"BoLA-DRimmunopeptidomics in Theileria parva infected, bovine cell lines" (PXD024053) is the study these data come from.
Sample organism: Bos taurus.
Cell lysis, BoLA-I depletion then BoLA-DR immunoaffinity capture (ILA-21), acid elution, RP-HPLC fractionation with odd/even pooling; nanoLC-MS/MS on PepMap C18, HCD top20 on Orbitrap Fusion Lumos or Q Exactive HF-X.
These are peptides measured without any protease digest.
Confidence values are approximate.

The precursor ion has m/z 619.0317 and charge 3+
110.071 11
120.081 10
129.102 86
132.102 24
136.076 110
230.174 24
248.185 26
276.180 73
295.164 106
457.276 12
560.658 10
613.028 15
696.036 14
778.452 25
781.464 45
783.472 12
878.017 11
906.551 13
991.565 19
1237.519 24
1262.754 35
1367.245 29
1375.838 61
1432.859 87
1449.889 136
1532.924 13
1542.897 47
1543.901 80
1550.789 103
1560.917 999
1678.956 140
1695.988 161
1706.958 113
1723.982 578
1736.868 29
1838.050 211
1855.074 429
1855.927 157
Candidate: TGGKLIAHKKLDIGQYL
Chance of being right: 0.99
Elemental formula: C85H143N23O23; Calculated mass: 1854.0727 Da; Matched intensity: 72%; Backbone bonds with an ion: 8 of 16; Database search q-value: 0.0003; Organism: Bos taurus
Explained peaks: y1 (132.102), y2 (295.164), b5 (457.276), b8 (778.452), b9 (906.551), b12 (1262.754), b13 (1375.838), b14 (1432.859), b15 (1560.917), b16 (1723.982), b15-H2O (1542.897), b15-NH3 (1543.901), b16-NH3 (1706.958), a15 (1532.924), a16 (1695.988), p-H2O+++ (613.028), p (1855.074), imm(H) (110.071), imm(Y) (136.076)